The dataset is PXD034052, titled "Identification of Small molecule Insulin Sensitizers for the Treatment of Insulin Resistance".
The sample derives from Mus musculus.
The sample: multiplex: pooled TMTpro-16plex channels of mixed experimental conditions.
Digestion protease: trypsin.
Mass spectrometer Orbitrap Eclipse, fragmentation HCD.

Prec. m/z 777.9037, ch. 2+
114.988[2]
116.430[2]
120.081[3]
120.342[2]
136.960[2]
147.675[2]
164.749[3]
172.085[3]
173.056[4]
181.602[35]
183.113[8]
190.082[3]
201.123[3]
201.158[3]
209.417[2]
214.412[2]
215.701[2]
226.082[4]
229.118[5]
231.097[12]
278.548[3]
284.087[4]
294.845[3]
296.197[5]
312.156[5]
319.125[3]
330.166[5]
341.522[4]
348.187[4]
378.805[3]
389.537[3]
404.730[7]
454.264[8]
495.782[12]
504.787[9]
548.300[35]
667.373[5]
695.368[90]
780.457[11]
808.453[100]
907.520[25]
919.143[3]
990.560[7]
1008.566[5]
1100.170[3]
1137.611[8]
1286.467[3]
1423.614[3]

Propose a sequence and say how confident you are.
(tmtpro)-GADFLVTEVENG
Reliability: 99%
Next best: none

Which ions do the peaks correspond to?
| m/z | ion |
|---|---|
| 120.081 | imm F |
| 173.056 | y2-17 |
| 183.113 | VT-18 internal |
| 190.082 | y2 |
| 201.123 | VT internal |
| 229.118 | EV internal |
| 231.097 | TE internal |
| 312.156 | VTE-18 internal |
| 319.125 | y3 |
| 330.166 | VTE internal |
| 548.300 | b3 |
| 667.373 | a4 |
| 695.368 | b4 |
| 780.457 | a5 |
| 808.453 | b5 |
| 907.520 | b6 |
| 990.560 | b7-18 |
| 1008.566 | b7 |
| 1137.611 | b8 |

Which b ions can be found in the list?
b3, b4, b5, b6, b7 and b8.

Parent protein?
Pyruvate kinase PKM (Pkm, P52480), residues 189 to 200.